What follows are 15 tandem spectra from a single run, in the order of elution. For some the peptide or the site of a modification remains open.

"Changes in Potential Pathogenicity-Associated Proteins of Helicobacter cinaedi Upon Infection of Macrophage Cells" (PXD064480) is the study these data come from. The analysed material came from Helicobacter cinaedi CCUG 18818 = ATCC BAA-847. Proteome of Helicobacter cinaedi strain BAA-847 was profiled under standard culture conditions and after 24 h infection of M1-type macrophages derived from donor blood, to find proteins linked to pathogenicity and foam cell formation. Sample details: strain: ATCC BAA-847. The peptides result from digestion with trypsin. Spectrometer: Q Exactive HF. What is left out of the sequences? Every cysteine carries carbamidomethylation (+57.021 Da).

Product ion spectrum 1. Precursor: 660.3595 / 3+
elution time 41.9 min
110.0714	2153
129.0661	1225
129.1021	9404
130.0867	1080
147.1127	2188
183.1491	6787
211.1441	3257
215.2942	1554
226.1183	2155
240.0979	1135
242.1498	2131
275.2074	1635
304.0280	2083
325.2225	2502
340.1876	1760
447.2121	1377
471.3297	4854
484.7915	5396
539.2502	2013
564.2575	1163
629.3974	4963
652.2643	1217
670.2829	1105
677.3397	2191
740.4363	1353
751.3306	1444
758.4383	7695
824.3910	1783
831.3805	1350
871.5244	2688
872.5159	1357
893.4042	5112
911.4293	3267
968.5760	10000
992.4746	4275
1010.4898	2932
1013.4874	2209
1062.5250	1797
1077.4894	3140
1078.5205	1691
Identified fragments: 147.1127 [y1], 275.2074 [y2], 471.3297 [y4], 629.3974 [y6], 758.4383 [y7], 871.5244 [y8], 968.5760 [y9], 484.7915 [y9 2+], 242.1498 [b2], 824.3910 [b7], 911.4293 [b8], 1010.4898 [b9], 129.1021 [y1-H2O], 130.0867 [y1-NH3], 740.4363 [y7-H2O], 677.3397 [b6-H2O], 893.4042 [b8-H2O], 447.2121 [b8-H2O 2+], 992.4746 [b9-H2O], 183.1491 [int. PI-CO], 211.1441 [int. PI], 325.2225 [int. PVK], 340.1876 [int. PIE], 110.0714 [imm. H]
Peptide candidates:
1. IQSQHTESVPIESAPVKK via the M+1 peak (99%)

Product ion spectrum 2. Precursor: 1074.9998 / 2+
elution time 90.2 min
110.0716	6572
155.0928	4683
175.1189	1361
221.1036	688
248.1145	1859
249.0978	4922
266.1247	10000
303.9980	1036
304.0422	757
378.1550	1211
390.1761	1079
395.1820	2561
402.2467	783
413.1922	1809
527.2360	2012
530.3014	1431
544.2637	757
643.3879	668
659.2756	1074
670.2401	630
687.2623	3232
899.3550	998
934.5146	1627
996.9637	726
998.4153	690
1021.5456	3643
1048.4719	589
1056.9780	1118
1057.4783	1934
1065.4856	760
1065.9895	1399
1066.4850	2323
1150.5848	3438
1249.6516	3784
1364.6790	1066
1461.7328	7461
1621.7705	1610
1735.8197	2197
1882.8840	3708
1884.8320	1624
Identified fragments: 175.1189 [y1], 402.2467 [y3], 530.3014 [y4], 643.3879 [y5], 934.5146 [y8], 1021.5456 [y9], 1150.5848 [y10], 1249.6516 [y11], 1364.6790 [y12], 1461.7328 [y13], 1621.7705 [y14], 1735.8197 [y15], 1882.8840 [y16], 266.1247 [b2], 413.1922 [b3], 527.2360 [b4], 687.2623 [b5], 899.3550 [b7], 998.4153 [b8], 996.9637 [y17-H2O 2+], 248.1145 [b2-H2O], 249.0978 [b2-NH3], 395.1820 [b3-H2O], 670.2401 [b5-NH3], 659.2756 [a5], 1065.4856 [parent-H2O 2+], 1065.9895 [parent-NH3 2+], 390.1761 [int. QFN], 110.0716 [imm. H], 1066.4850 [parent-NH3 2+ isotope]
Peptide candidates:
1. HQFNCPDVESGSFIQNLR via the M+1 peak (99%)

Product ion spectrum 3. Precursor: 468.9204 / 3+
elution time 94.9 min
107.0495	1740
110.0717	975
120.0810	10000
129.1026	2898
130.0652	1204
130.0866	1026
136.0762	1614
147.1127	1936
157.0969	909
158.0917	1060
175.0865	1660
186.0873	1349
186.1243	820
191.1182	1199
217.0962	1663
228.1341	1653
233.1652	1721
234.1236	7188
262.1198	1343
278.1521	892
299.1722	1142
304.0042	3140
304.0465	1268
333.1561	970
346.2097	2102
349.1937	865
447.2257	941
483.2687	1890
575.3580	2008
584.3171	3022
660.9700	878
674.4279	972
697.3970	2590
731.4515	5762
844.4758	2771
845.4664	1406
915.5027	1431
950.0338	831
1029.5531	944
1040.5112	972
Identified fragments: 147.1127 [y1], 346.2097 [y3], 483.2687 [y4], 584.3171 [y5], 697.3970 [y6], 844.4758 [y7], 915.5027 [y8], 1029.5531 [y9], 262.1198 [b2], 129.1026 [y1-H2O], 130.0866 [y1-NH3], 234.1236 [a2], 158.0917 [int. NA-CO], 186.0873 [int. NA], 228.1341 [int. IN], 299.1722 [int. INA], 333.1561 [int. NAF], 110.0717 [imm. H], 120.0810 [imm. F]
Peptide candidates:
1. NFINAFLTHAQK via the M+1 peak (99%)

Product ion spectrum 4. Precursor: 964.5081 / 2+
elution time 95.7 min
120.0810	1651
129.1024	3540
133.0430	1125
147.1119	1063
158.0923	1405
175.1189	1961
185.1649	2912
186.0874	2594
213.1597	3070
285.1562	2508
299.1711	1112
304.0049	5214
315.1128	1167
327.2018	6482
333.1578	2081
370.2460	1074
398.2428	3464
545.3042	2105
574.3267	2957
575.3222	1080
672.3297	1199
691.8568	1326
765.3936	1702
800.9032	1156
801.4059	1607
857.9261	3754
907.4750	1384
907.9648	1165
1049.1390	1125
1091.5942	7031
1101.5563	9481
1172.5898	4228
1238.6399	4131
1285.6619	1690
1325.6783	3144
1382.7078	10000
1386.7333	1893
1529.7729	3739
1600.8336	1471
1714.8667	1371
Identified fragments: 175.1189 [y1], 574.3267 [y6], 1091.5942 [y10], 1238.6399 [y11], 1325.6783 [y12], 1382.7078 [y13], 691.8568 [y13 2+], 1529.7729 [y14], 765.3936 [y14 2+], 1600.8336 [y15], 800.9032 [y15 2+], 1714.8667 [y16], 857.9261 [y16 2+], 907.4750 [y17 2+], 213.1597 [b2], 327.2018 [b3], 398.2428 [b4], 545.3042 [b5], 158.0923 [y1-NH3], 672.3297 [b7-NH3], 185.1649 [a2], 370.2460 [a4], 186.0874 [int. NA], 285.1562 [int. VNA], 333.1578 [int. NAF], 120.0810 [imm. F], 801.4059 [y15 2+ isotope]
Peptide candidates:
1. LVNAFGSFKPYEAAASVR via the M+1 peak (99%)

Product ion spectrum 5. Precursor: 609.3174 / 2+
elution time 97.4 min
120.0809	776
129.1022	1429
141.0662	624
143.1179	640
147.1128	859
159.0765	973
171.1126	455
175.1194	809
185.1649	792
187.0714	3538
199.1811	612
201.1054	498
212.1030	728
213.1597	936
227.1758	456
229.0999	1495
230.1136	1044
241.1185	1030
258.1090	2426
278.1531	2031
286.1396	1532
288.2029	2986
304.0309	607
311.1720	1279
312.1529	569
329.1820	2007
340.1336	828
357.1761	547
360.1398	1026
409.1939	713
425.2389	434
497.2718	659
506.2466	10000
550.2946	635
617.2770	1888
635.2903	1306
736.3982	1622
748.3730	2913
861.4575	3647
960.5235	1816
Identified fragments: 147.1128 [y1], 278.1531 [y2], 409.1939 [y3], 506.2466 [y4], 635.2903 [y5], 748.3730 [y6], 861.4575 [y7], 960.5235 [y8], 187.0714 [b2], 258.1090 [b3], 357.1761 [b4], 129.1022 [y1-H2O], 617.2770 [y5-H2O], 159.0765 [a2], 230.1136 [a3], 329.1820 [a4], 143.1179 [int. AV-CO], 171.1126 [int. AV], 185.1649 [int. VL-CO], 199.1811 [int. LL-CO], 201.1054 [int. PM-CO], 213.1597 [int. VL], 227.1758 [int. LL], 229.0999 [int. PM], 286.1396 [int. N(deam)AV], 360.1398 [int. PMM]
Peptide candidates:
1. AN(deam)AVLLEPMMK (98%)

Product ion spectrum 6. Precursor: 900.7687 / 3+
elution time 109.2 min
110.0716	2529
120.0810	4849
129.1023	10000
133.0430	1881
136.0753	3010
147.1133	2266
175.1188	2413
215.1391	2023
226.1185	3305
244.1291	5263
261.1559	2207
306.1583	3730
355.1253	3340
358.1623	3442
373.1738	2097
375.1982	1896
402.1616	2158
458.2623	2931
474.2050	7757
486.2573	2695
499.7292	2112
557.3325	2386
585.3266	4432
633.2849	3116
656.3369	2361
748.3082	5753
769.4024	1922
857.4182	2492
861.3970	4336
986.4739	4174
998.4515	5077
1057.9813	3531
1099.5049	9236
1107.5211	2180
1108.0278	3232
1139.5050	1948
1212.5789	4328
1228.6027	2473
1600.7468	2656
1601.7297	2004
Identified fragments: 147.1133 [y1], 261.1559 [y2], 375.1982 [y3], 633.2849 [y5], 748.3082 [y6], 861.3970 [y7], 998.4515 [y8], 499.7292 [y8 2+], 1099.5049 [y9], 1212.5789 [y10], 656.3369 [y11 2+], 1600.7468 [y13], 857.4182 [y14 2+], 1057.9813 [y18 2+], 1107.5211 [y19 2+], 244.1291 [b2], 373.1738 [b3], 486.2573 [b4], 585.3266 [b5], 986.4739 [b9], 1228.6027 [b11], 129.1023 [y1-H2O], 226.1185 [b2-H2O], 458.2623 [a4], 557.3325 [a5], 215.1391 [int. IT], 358.1623 [int. DEI], 402.1616 [int. SGQE], 110.0716 [imm. H], 133.0430 [imm. C(cam)], 1108.0278 [y19 2+ isotope]
Peptide candidates:
1. KDEIVSGQEIECVITHIDEENNK via the M+1 peak (99%)

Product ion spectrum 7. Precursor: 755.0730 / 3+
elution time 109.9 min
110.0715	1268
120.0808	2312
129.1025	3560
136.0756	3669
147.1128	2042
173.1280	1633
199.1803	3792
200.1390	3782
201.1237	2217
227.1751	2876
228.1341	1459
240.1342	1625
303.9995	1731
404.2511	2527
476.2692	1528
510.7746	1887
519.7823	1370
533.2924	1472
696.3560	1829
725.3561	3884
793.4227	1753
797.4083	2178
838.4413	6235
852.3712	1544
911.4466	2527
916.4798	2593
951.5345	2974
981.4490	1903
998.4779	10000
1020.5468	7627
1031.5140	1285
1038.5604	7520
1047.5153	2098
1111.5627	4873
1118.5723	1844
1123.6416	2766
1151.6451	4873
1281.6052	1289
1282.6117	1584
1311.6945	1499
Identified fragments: 147.1128 [y1], 404.2511 [y3], 533.2924 [y4], 696.3560 [y5], 797.4083 [y6], 911.4466 [y7], 998.4779 [y8], 1111.5627 [y9], 228.1341 [b2], 725.3561 [b6], 838.4413 [b7], 951.5345 [b8], 476.2692 [b8 2+], 1038.5604 [b9], 519.7823 [b9 2+], 1151.6451 [b10], 129.1025 [y1-H2O], 981.4490 [y8-NH3], 1020.5468 [b9-H2O], 510.7746 [b9-H2O 2+], 200.1390 [a2], 1123.6416 [a10], 173.1280 [int. LS-CO], 199.1803 [int. LL-CO], 201.1237 [int. LS], 227.1751 [int. LL], 136.0756 [imm. Y]
Peptide candidates:
1. NIERPDLLSIISNTYEKEK via the M+1 peak (99%)

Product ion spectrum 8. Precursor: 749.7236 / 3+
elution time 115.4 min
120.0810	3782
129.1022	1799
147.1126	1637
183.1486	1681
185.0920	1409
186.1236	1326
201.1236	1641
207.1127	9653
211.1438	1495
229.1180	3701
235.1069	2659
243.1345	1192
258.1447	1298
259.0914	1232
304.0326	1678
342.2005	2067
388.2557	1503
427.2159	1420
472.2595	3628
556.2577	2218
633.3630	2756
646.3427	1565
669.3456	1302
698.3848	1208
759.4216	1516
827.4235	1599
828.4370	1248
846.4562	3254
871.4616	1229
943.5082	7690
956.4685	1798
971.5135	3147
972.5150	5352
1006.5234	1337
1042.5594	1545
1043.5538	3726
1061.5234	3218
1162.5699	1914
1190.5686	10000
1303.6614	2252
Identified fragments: 147.1126 [y1], 388.2557 [y3], 646.3427 [y5], 759.4216 [y6], 846.4562 [y7], 943.5082 [y8], 472.2595 [y8 2+], 1006.5234 [y17 2+], 235.1069 [b2], 1061.5234 [b9], 1190.5686 [b10], 1303.6614 [b11], 129.1022 [y1-H2O], 258.1447 [y2-NH3], 828.4370 [y7-H2O], 207.1127 [a2], 1162.5699 [a10], 183.1486 [int. IP-CO], 185.0920 [int. PS], 201.1236 [int. SI], 211.1438 [int. IP], 229.1180 [int. LD], 243.1345 [int. EI], 259.0914 [int. EE], 427.2159 [int. EIPS], 556.2577 [int. PSIEE], 669.3456 [int. PSIEEL], 120.0810 [imm. F]
Peptide candidates:
1. SFEEALRLDEIPSIEELQK via the M+1 peak (99%)

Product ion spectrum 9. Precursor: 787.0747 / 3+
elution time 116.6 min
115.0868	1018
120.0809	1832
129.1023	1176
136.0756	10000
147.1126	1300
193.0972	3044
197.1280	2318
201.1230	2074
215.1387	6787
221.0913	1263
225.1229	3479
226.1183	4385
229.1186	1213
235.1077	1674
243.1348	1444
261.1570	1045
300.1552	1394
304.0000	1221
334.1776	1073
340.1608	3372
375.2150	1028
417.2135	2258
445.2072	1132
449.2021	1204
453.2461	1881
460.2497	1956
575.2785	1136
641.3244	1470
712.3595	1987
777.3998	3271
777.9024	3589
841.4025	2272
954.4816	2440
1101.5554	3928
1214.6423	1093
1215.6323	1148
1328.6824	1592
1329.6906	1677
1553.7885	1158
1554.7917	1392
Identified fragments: 147.1126 [y1], 641.3244 [y5], 712.3595 [y6], 841.4025 [y7], 954.4816 [y8], 1101.5554 [y9], 1214.6423 [y10], 1328.6824 [y11], 1553.7885 [y13], 777.3998 [y13 2+], 243.1348 [b2], 300.1552 [b3], 129.1023 [y1-H2O], 225.1229 [b2-H2O], 445.2072 [b4-H2O], 215.1387 [a2], 193.0972 [int. GY-CO], 201.1230 [int. ID-CO], 221.0913 [int. GY], 226.1183 [int. PQ], 229.1186 [int. ID], 261.1570 [int. IF], 334.1776 [int. LGY], 340.1608 [int. PQN], 449.2021 [int. GYID], 453.2461 [int. LPQN], 120.0809 [imm. F], 136.0756 [imm. Y], 777.9024 [y13 2+ isotope], 1329.6906 [y11 isotope], 1554.7917 [y13 isotope]
Peptide candidates:
1. ELGYIDLPQNIFIEAHEVEK via the M+2 peak (99%)

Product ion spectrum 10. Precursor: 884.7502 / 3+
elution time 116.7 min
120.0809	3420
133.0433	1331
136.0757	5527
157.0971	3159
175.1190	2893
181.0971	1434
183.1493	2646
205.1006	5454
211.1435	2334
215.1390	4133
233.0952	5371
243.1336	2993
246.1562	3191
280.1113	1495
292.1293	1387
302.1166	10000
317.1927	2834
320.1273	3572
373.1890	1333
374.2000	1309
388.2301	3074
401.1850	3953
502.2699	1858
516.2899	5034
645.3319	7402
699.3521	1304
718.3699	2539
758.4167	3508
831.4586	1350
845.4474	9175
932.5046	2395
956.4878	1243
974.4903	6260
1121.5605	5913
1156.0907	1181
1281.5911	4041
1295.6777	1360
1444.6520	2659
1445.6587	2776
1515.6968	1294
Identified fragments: 175.1190 [y1], 246.1562 [y2], 317.1927 [y3], 388.2301 [y4], 516.2899 [y5], 645.3319 [y6], 758.4167 [y7], 845.4474 [y8], 974.4903 [y9], 1121.5605 [y10], 1281.5911 [y11], 1444.6520 [y12], 1515.6968 [y13], 233.0952 [b2], 320.1273 [b3], 956.4878 [y9-H2O], 302.1166 [b3-H2O], 401.1850 [b4-H2O], 205.1006 [a2], 292.1293 [a3], 183.1493 [int. PI-CO], 211.1435 [int. PI], 215.1390 [int. LE-CO], 243.1336 [int. LE], 502.2699 [int. PIYQ], 120.0809 [imm. F], 133.0433 [imm. C(cam)], 136.0757 [imm. Y], 1445.6587 [y12 isotope]
Peptide candidates:
1. TMSVPIYQNTAYCFESLEQAAAR via the M+2 peak (98%)

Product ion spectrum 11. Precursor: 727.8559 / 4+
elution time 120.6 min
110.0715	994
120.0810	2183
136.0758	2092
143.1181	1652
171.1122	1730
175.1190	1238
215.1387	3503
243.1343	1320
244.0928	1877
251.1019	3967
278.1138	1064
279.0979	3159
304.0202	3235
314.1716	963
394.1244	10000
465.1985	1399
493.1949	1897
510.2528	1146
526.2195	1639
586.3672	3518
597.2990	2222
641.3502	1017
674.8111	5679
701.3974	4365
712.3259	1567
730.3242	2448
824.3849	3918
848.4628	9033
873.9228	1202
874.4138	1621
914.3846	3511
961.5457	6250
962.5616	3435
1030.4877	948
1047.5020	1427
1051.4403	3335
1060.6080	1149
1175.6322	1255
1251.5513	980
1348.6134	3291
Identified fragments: 175.1190 [y1], 597.2990 [y5], 712.3259 [y6], 914.3846 [y8], 1051.4403 [y9], 1251.5513 [y11], 1348.6134 [y12], 674.8111 [y12 2+], 824.3849 [y15 2+], 873.9228 [y16 2+], 243.1343 [b2], 314.1716 [b3], 641.3502 [b6], 1047.5020 [b9], 730.3242 [y13-H2O 2+], 510.2528 [b5-H2O], 215.1387 [a2], 143.1181 [int. AV-CO], 171.1122 [int. AV], 244.0928 [int. NE], 251.1019 [int. DY-CO], 278.1138 [int. YN], 279.0979 [int. DY], 394.1244 [int. DDY], 110.0715 [imm. H], 136.0758 [imm. Y]
Peptide candidates:
1. EIAVDLYNELVGLEPSLHSDDYTTGR via the M+2 peak (80%)
2. EIAVDLYN(deam)ELVGLEPSLHSDDYTTGR via the M+1 peak (20%)

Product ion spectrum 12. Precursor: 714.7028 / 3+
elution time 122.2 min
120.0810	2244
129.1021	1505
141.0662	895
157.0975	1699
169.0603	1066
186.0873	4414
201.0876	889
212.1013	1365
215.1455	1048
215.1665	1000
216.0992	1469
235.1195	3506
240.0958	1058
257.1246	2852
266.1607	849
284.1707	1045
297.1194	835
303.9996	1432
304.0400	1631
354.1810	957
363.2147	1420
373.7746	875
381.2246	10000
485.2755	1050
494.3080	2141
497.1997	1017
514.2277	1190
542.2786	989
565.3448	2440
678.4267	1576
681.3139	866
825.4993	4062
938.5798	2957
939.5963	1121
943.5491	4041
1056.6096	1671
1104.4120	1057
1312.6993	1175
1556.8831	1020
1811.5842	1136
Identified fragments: 284.1707 [y2], 381.2246 [y3], 494.3080 [y4], 565.3448 [y5], 678.4267 [y6], 825.4993 [y7], 938.5798 [y8], 1312.6993 [y11], 186.0873 [b2], 257.1246 [b3], 514.2277 [b5], 129.1021 [y1-H2O], 266.1607 [y2-H2O], 363.2147 [y3-H2O], 169.0603 [b2-NH3], 240.0958 [b3-NH3], 497.1997 [b5-NH3], 681.3139 [b7-NH3], 201.0876 [int. EA], 235.1195 [int. PH], 120.0810 [imm. F]
Peptide candidates:
1. ANAQEALMCDVLFLALPHK via the M+1 peak (99%)

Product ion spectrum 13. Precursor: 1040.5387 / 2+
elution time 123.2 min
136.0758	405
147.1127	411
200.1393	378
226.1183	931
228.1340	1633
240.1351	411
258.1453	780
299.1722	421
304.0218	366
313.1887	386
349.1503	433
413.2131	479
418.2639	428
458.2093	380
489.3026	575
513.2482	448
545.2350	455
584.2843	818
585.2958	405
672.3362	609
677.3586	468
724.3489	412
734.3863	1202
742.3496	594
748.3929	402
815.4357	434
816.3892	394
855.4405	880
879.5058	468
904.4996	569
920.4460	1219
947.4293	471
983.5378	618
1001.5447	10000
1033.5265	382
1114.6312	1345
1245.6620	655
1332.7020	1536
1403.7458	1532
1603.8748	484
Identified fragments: 147.1127 [y1], 418.2639 [y4], 489.3026 [y5], 677.3586 [y7], 734.3863 [y8], 904.4996 [y10], 1001.5447 [y11], 1114.6312 [y12], 1245.6620 [y13], 1332.7020 [y14], 1403.7458 [y15], 1603.8748 [y17], 258.1453 [b3], 983.5378 [y11-H2O], 240.1351 [b3-H2O], 458.2093 [b5-H2O], 545.2350 [b6-H2O], 816.3892 [b9-H2O], 947.4293 [b10-H2O], 228.1340 [int. GLG], 513.2482 [int. PGLGGM]
Peptide candidates:
1. LGSMSSIASMIPGLGGMASALK via the M+1 peak (99%)

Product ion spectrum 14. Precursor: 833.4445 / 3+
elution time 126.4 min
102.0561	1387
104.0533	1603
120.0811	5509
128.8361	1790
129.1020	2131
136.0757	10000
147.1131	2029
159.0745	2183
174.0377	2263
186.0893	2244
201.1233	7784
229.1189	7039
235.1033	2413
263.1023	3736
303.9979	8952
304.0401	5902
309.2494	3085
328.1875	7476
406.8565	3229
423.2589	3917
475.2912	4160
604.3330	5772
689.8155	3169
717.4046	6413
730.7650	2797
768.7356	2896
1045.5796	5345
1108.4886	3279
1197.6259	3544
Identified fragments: 147.1131 [y1], 475.2912 [y4], 604.3330 [y5], 717.4046 [y6], 1045.5796 [y9], 229.1189 [b2], 328.1875 [b3], 129.1020 [y1-H2O], 423.2589 [b4-H2O], 102.0561 [a1], 201.1233 [a2], 263.1023 [int. DF], 120.0811 [imm. F], 136.0757 [imm. Y]
Peptide candidates:
1. EVVLIDFVEGYSTTNIIESLQK via the M+1 peak (90%)

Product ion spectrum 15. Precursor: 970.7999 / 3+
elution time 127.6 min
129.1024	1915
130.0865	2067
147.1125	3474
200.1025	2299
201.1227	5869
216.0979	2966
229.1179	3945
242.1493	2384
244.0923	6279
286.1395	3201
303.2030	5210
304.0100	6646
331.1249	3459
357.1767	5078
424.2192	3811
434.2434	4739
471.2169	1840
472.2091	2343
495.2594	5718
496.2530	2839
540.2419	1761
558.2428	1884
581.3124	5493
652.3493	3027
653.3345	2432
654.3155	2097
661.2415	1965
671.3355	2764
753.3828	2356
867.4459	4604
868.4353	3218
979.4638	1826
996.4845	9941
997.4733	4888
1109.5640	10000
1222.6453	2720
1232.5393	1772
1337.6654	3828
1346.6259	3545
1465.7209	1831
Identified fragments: 147.1125 [y1], 303.2030 [y3], 434.2434 [y4], 581.3124 [y5], 652.3493 [y6], 753.3828 [y7], 867.4459 [y8], 996.4845 [y9], 1109.5640 [y10], 1222.6453 [y11], 1337.6654 [y12], 1465.7209 [y13], 229.1179 [b2], 286.1395 [b3], 357.1767 [b4], 471.2169 [b5], 558.2428 [b6], 671.3355 [b7], 129.1024 [y1-H2O], 130.0865 [y1-NH3], 979.4638 [y9-NH3], 540.2419 [b6-H2O], 653.3345 [b7-H2O], 654.3155 [b7-NH3], 201.1227 [a2], 216.0979 [int. SQ], 242.1493 [int. LQ], 244.0923 [int. QD], 331.1249 [int. SQD]
Peptide candidates:
1. DLGANSLSQDSQDLQDIIENTAFMGVK via the M+1 peak (98%)